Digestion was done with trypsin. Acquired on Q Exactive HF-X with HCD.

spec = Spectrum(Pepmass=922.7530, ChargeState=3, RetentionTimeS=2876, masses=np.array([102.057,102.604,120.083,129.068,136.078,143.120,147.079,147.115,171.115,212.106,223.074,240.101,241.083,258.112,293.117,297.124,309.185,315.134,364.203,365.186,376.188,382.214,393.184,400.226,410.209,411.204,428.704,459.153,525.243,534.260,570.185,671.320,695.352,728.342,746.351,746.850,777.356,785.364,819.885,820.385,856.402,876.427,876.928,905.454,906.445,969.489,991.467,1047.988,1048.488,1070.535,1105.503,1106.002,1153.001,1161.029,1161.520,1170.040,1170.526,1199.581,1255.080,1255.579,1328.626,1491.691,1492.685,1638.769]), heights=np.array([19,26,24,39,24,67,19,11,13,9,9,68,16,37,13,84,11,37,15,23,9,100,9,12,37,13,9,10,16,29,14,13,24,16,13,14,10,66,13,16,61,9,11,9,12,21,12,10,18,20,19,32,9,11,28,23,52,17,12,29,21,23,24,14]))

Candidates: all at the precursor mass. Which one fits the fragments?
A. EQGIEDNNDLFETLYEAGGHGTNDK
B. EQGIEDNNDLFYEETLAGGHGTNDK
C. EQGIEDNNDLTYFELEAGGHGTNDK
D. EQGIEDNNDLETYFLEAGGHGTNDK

Candidate B. Totals of matched b and y ions: 19 for A, 23 for B, 17 for C and 17 for D.

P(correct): 99%
Fragment ions: 102.057 [a(1)], 120.083 [imm(F)], 129.068 [int. AG], 136.078 [imm(Y)], 143.120 [int. GI-CO], 147.115 [y(1)], 171.115 [int. GI], 240.101 [b(2)-H2O], 241.083 [b(2)-NH3], 258.112 [b(2)], 293.117 [int. YE], 297.124 [b(3)-H2O], 315.134 [b(3)], 376.188 [y(3)], 393.184 [y(8)++], 410.209 [b(4)-H2O], 428.704 [y(9)++], 459.153 [int. DNND], 534.260 [y(5)], 671.320 [y(6)], 728.342 [y(7)], 746.351 [y(14)++], 746.850 [y(14)++ 13C], 785.364 [y(8)], 819.885 [y(15)++], 820.385 [y(15)++ 13C], 856.402 [y(9)], 876.427 [y(16)++], 876.928 [y(16)++ 13C], 969.489 [y(10)], 1047.988 [y(19)++], 1048.488 [y(19)++ 13C], 1070.535 [y(11)], 1105.503 [y(20)++], 1106.002 [y(20)++ 13C], 1161.520 [y(21)-NH3++], 1199.581 [y(12)], 1255.080 [y(23)++], 1255.579 [y(23)++ 13C], 1328.626 [y(13)], 1491.691 [y(14)], 1492.685 [y(14) 13C], 1638.769 [y(15)]